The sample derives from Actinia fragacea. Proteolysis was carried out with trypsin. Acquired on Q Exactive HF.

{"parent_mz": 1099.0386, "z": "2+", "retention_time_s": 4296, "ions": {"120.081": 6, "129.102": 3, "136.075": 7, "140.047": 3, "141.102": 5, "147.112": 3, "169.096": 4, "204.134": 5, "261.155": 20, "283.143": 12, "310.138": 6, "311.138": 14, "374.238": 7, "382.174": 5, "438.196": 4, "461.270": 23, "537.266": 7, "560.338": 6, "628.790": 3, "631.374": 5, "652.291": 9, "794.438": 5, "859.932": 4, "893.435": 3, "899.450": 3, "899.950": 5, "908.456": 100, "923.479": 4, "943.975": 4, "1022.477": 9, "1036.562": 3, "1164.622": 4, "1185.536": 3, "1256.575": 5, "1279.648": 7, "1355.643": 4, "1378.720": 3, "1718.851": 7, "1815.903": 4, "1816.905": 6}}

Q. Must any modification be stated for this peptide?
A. No modifications to list.

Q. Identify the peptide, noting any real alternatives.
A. FYAPPDQVDQLEYAVSIGGK [very likely]

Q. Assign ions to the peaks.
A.
* 120.081 = immonium F
* 129.102 = y_1-H2O
* 136.075 = immonium Y
* 141.102 = internal AP-CO
* 147.112 = y_1
* 169.096 = internal AP
* 204.134 = y_2
* 261.155 = y_3
* 283.143 = a_2
* 310.138 = internal PPD
* 311.138 = b_2
* 374.238 = y_4
* 382.174 = b_3
* 438.196 = internal PPDQ
* 461.270 = y_5
* 537.266 = internal PPDQV
* 560.338 = y_6
* 631.374 = y_7
* 652.291 = internal PPDQVD
* 794.438 = y_8
* 859.932 = y_16++
* 899.450 = y_17-H2O++
* 899.950 = y_17-NH3++
* 908.456 = y_17++
* 923.479 = y_9
* 943.975 = y_18++
* 1036.562 = y_10
* 1164.622 = y_11
* 1279.648 = y_12
* 1378.720 = y_13
* 1718.851 = y_16
* 1815.903 = y_17
* 1816.905 = y_17 isotope

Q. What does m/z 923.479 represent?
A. m/z 923.479 = y_9; the last 9 residues (EYAVSIGGK), charge 1+.

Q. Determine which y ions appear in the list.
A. y1, y2, y3, y4, y5, y6, y7, y8, y9, y10, y11, y12, y13, y16, y17 and y18.

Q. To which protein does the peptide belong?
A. Aminopeptidase (LOC116295370, A0A6P8I2F1, Actinia tenebrosa), residues 315 to 334.